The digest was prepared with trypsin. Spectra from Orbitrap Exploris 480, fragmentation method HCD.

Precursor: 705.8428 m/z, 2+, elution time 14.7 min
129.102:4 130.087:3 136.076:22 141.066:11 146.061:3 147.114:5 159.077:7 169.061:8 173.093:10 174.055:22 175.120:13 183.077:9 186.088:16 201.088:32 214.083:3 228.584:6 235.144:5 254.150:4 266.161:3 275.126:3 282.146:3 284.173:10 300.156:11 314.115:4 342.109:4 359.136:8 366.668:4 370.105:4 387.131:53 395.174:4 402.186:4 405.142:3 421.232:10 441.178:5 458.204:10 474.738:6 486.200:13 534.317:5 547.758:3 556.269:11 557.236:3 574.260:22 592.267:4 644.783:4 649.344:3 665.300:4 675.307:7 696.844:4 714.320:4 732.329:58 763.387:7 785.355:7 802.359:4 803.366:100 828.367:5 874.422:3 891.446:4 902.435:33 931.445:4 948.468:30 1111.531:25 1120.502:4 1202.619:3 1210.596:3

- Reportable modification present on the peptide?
  No, nothing to report.

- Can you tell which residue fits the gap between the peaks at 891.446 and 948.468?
  The spacing of 57.022 matches glycine (G), whose residue mass is 57.021.

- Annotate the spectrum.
  b2 = 201.09 | y8 = 948.47 | y9 = 1111.53 | imm(Y) = 136.08 | b3 = 300.16 | y9 2+ = 556.27 | y2 = 284.17 | a2 = 173.09 | y3 = 421.23 | b2-H2O = 183.08 | y6 = 763.39 | y8 2+ = 474.74 | y4 = 534.32 | y1 = 147.11 | y1-H2O = 129.10 | y8-NH3 = 931.45 | precursor-H2O 2+ = 696.84 | y7 = 891.45 | y5 = 649.34 | y2-H2O = 266.16 | y9-NH3 2+ = 547.76 | y10 = 1210.60 | b3-H2O = 282.15 | y7-NH3 = 874.42 | y1-NH3 = 130.09

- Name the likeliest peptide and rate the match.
  EAVYGQNDIHHK
P(correct): 0.99
Runners-up: none

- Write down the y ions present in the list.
  y1, y2, y3, y4, y5, y6, y7, y8, y9 and y10.

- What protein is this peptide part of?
  Ras GTPase-activating protein-binding protein 2 (G3BP2, Q9UN86), residues 53 to 64.

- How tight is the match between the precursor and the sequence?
  From the calculated m/z, 705.8417, an error of +1.6 ppm follows.

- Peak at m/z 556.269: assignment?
  Identity of m/z 556.269: y9 2+ - the last 9 residues (YGQNDIHHK), charge 2+.